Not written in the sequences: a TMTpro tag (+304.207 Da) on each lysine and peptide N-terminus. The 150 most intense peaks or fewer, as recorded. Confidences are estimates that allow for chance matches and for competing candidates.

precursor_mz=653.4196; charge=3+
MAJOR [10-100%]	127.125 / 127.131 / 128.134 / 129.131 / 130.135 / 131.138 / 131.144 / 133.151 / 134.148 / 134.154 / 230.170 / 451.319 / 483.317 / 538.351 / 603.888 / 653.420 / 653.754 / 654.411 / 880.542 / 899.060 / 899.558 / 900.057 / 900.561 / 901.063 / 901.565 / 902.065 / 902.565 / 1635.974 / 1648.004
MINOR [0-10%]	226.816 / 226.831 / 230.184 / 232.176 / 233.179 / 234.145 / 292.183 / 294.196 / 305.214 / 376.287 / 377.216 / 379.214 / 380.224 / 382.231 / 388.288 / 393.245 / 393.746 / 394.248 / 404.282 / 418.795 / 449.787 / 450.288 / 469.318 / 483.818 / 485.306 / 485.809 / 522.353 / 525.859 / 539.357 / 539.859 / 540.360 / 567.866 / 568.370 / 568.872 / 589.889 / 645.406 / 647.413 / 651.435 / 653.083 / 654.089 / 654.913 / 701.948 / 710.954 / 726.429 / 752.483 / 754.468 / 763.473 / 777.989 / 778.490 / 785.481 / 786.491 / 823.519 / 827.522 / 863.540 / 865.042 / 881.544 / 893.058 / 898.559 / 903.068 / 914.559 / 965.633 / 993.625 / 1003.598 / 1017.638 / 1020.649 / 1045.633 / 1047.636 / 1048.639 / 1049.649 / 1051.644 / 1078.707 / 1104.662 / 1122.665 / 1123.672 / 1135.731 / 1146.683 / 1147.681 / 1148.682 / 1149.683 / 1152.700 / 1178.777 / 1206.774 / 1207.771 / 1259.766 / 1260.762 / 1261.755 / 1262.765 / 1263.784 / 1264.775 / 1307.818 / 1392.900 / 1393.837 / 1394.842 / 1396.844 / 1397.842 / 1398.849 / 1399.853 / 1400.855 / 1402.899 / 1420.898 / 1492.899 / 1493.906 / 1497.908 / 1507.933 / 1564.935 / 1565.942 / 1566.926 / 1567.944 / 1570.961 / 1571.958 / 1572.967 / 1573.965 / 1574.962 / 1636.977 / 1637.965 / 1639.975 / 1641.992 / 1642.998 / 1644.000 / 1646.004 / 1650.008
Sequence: VKELGATLSK, probability 50% / VKEIGATLSK, probability 50%
Mass alone cannot separate the I and L versions.
Neutral mass: 1957.237 Da
Fragment ions (best match):
y1	451.319
y2	538.351
y3	651.435
y4	752.483
y5	823.519
y6	880.542
y7	993.625
y8	1122.665
y9++	777.989
b1	404.282
b2++	418.795
b3	965.633
b3++	483.317
b4	1078.707
b4++	539.859
b5	1135.731
b5++	568.370
b6	1206.774
b6++	603.888
b7	1307.818
b8	1420.898
b8++	710.954
b9	1507.933
b9++	754.468
y8-H2O	1104.662
b7-H2O++	645.406
b8-H2O	1402.899
b8-H2O++	701.948
a1	376.287
a6	1178.777
a8	1392.900
precursor-H2O+++	647.413
precursor+++	653.420
whole tag	305.214
reporter	127.125
reporter	127.131
reporter	128.134
reporter	129.131
reporter	130.135
reporter	131.138
reporter	131.144
reporter	133.151
reporter	134.148
reporter	134.154
b3++ isotope	483.818
y2 isotope	539.357
b4++ isotope	540.360
b5++ isotope	568.872
precursor+++ isotope	653.754
precursor+++ 2nd isotope	654.089
y9++ isotope	778.490
y6 isotope	881.544
y8 isotope	1123.672
b6 isotope	1207.771

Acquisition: Organism: Bdellovibrio bacteriovorus HD100. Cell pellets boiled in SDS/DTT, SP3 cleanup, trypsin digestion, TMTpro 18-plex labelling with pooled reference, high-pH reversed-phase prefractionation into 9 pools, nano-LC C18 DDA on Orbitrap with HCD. The sample: strain: HD100 and K-12 MG1655; material: cell pellet; genotype: wild type; medium: Ca/HEPES buffer. Peptides were produced with trypsin as the protease. Recorded on Orbitrap Fusion Lumos.